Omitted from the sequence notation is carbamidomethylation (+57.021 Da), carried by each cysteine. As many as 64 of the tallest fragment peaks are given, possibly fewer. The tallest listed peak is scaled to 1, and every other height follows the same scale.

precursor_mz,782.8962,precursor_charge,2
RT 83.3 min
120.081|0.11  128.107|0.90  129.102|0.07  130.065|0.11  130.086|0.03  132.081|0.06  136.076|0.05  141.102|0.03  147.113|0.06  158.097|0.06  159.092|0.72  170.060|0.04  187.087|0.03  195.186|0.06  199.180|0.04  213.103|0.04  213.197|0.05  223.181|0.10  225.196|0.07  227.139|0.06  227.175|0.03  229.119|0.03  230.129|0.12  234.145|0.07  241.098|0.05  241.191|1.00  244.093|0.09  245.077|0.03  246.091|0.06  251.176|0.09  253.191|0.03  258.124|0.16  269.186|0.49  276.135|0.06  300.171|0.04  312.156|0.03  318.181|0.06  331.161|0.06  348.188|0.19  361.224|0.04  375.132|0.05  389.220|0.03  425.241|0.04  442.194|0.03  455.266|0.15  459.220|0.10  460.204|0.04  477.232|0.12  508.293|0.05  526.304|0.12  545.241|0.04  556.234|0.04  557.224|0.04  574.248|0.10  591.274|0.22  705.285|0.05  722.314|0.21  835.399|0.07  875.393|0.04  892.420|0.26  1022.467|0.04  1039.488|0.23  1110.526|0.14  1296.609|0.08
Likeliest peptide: [Acetyl]-LIWAFGLMNENSK
Confidence: 85%
Chemical formula: C72H109N17O20S; Theoretical neutral mass: 1563.7756 Da; Cleavages seen: 11 of 12; Protein match: Peptide ABC transporter, peptide-binding protein OppA (oppA, Q73NT1); Protein positions: 61-73; Stretches of unproven order: L1-I2
Fragment matches: 147.11: y1 | 234.15: y2 | 348.19: y3 | 477.23: y4 | 591.27: y5 | 722.31: y6 | 835.40: y7 | 892.42: y8 | 1039.49: y9 | 1110.53: y10 | 1296.61: y11 | 269.19: b2 | 455.27: b3 | 526.30: b4 | 129.10: y1-H2O | 130.09: y1-NH3 | 331.16: y3-NH3 | 459.22: y4-H2O | 460.20: y4-NH3 | 574.25: y5-NH3 | 705.29: y6-NH3 | 875.39: y8-NH3 | 1022.47: y9-NH3 | 251.18: b2-H2O | 508.29: b4-H2O | 128.11: a1 | 241.19: a2 | 230.13: int WA-CO | 244.09: int NE | 246.09: int MN | 258.12: int WA | 276.14: int AFG | 300.17: int IW | 318.18: int FGL | 375.13: int MNE | 389.22: int AFGL | 120.08: imm F | 159.09: imm W

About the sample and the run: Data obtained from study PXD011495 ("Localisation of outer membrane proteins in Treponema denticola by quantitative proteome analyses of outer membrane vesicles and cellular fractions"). This one is from Treponema denticola ATCC 35405. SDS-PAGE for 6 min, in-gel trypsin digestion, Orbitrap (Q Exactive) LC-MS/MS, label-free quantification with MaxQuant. Sample details: strain: ATCC 35405. Proteins were digested with trypsin. Instrument and fragmentation method: Q Exactive, HCD.